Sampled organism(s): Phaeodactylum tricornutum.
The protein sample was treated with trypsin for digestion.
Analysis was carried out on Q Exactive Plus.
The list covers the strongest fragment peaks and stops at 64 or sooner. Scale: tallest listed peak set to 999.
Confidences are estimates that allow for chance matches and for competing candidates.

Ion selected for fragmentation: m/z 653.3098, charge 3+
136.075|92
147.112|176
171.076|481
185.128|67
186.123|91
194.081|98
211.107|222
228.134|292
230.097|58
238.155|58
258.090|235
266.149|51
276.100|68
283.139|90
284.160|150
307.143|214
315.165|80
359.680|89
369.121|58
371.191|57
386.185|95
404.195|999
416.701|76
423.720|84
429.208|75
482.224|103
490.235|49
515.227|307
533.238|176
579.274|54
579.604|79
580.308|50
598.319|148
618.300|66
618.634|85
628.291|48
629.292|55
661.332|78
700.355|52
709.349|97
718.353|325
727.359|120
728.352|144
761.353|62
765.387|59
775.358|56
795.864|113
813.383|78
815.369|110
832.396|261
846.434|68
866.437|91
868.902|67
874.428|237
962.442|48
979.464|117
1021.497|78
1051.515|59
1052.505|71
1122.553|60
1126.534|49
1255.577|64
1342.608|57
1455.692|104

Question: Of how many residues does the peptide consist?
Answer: 16 amino acid residues.

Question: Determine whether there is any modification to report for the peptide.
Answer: Yes, it carries carbamidomethylation on M4 and carbamidomethylation on C15.

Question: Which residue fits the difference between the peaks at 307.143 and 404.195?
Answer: Difference 97.052, in line with proline (P) (residue mass 97.053).

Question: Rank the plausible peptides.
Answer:
#1 VQSM(+57.02)LSEFFNGKEPC(+57.02)K - 90%

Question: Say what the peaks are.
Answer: {"404.195": "y3", "718.353": "y6", "515.227": "y4-18", "228.134": "b2", "258.090": "int. PC(+57.02)", "211.107": "b2-17", "307.143": "y2", "147.112": "y1", "533.238": "y4", "728.352": "y12^2", "979.464": "parent^2", "1455.692": "y12", "386.185": "y3-18", "186.123": "int. GK", "359.680": "y6^2", "315.165": "b3", "661.332": "y5", "416.701": "y7^2", "429.208": "int. NGKE", "276.100": "int. SM(+57.02)", "1255.577": "y10", "230.097": "int. PC(+57.02)-28", "1342.608": "y11", "490.235": "y8^2", "628.291": "y10^2"}

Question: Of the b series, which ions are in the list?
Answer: b2 and b3.